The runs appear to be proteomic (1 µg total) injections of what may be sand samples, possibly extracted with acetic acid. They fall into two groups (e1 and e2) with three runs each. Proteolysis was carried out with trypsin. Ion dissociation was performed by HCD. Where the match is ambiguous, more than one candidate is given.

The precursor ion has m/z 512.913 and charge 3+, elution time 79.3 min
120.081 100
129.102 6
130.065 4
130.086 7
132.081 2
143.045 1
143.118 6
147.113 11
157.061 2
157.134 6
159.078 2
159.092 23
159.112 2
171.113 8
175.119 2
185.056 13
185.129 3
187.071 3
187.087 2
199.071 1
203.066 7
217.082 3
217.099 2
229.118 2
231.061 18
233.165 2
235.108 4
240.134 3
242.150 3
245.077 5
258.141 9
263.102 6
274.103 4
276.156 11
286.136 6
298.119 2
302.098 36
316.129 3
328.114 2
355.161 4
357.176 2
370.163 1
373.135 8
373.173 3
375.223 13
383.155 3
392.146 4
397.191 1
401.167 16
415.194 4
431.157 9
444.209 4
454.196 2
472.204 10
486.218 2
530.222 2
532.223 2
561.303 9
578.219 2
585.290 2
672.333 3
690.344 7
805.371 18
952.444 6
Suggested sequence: DDAVALFDEWVEK
Confidence in the match: near certain
Modifications: none; Backbone bonds with an ion: 11 of 12; Precursor neutral mass: 1535.717 Da; Residues the ladder does not order: none
Marked peaks: 120.081 imm. F, 129.102 y1-H2O, 130.086 y1-NH3, 143.118 internal AV-CO, 147.113 y1, 157.134 internal AL-CO, 159.078 internal DA-CO, 159.092 imm. W, 171.113 internal AV, 185.129 internal AL, 187.071 internal DA, 203.066 a2, 217.082 internal DE-CO, 229.118 internal VE, 231.061 b2, 235.108 internal FD-CO, 242.150 internal AVA, 245.077 internal DE, 263.102 internal FD, 274.103 a3, 276.156 y2, 298.119 internal EW-H2O, 302.098 b3, 316.129 internal EW, 357.176 internal DAVA, 373.173 a4, 375.223 y3, 383.155 b4-H2O, 392.146 internal FDE, 401.167 b4, 431.157 internal DEW, 444.209 a5, 454.196 b5-H2O, 472.204 b5, 530.222 internal DEWV, 561.303 y4, 585.290 b6, 672.333 y5-H2O, 690.344 y5, 805.371 y6, 952.444 y7